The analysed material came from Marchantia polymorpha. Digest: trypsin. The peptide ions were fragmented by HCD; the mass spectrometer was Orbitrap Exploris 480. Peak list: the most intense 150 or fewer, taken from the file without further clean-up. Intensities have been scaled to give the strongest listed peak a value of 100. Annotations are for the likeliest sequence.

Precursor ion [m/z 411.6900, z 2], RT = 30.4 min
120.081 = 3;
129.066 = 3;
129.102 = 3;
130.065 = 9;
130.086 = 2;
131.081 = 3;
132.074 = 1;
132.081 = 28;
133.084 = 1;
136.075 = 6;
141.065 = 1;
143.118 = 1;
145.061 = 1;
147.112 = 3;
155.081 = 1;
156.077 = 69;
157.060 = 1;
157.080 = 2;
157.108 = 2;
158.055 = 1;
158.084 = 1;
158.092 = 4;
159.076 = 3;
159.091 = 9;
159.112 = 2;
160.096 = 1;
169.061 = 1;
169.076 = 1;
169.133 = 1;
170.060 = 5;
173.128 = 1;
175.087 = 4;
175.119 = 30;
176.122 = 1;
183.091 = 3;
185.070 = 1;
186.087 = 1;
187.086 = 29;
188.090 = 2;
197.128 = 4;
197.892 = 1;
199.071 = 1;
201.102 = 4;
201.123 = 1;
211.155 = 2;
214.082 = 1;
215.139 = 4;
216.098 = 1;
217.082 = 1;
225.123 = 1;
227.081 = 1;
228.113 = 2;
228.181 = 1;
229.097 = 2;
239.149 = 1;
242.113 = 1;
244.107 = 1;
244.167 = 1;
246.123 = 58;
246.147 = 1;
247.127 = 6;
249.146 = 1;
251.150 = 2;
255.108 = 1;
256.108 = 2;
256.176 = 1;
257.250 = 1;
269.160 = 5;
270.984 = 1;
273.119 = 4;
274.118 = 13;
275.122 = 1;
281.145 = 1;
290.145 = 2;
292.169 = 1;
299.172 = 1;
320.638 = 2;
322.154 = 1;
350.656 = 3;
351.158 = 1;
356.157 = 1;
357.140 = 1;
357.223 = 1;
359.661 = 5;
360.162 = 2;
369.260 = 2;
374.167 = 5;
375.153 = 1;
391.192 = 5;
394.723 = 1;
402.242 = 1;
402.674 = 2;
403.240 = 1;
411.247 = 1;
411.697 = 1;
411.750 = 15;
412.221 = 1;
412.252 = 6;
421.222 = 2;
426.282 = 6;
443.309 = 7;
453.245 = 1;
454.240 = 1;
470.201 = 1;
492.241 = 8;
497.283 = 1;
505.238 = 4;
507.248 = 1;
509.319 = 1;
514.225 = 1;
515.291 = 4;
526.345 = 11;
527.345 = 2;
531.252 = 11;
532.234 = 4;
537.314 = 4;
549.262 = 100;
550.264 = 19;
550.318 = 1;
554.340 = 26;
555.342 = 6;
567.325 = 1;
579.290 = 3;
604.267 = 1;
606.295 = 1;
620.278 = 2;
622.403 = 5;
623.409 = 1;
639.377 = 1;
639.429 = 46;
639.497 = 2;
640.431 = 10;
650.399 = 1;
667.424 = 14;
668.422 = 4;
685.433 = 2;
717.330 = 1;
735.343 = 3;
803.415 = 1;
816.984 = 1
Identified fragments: 175.119 [y1 +R] | 290.145 [y2 +D] | 391.192 [y3 +T] | 492.241 [y4 +T] | 549.262 [y5 +G] | 735.343 [y6 +W] | 274.118 [b2 +SW] | 157.108 [y1-H2O] | 158.092 [y1-NH3] | 273.119 [y2-NH3] | 374.167 [y3-NH3] | 531.252 [y5-H2O] | 532.234 [y5-NH3] | 717.330 [y6-H2O] | 359.661 [y6-NH3^2] | 256.108 [b2-H2O] | 246.123 [a2] | 131.081 [int GT-CO] | 141.065 [int GT-H2O] | 159.076 [int GT] | 199.071 [int TD-H2O] | 217.082 [int TD] | 244.107 [int WG] | 375.153 [int GTTD] | 159.091 [Imm-W] | 160.096 [Imm-W M+1] | 176.122 [y1 M+1] | 247.127 [a2 M+1] | 275.122 [b2 M+1] | 360.162 [y6-NH3^2 M+1] | 550.264 [y5 M+1]
Interpretation: SWGTTDR
Posterior probability: 99%
Elemental formula: C34H51N11O13
Monoisotopic mass: 821.3668 Da
Explained intensity: 40%
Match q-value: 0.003
Precursor neutral mass: 821.365 Da